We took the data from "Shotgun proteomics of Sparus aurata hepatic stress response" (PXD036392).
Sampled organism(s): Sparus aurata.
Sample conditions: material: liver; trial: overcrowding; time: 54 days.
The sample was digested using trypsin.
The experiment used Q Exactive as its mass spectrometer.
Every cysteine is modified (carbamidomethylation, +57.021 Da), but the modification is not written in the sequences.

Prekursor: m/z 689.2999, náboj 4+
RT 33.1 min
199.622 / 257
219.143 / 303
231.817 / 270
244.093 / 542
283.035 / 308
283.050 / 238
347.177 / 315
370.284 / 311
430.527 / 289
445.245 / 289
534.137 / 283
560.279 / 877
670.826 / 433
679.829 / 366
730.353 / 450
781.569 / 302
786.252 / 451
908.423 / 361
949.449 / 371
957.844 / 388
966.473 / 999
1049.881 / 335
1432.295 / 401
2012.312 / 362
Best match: MSSWDQADSSAETPGHTPAHTPSNSR (prob. 60%)
Measured neutral mass: 2753.170 Da
Ion assignments:
244.093 → internal DQ
560.279 → y5
670.826 → y13-H2O(2+)
679.829 → y13(2+)
730.353 → y14(2+)
908.423 → y18-H2O(2+)
949.449 → y9-NH3
966.473 → y9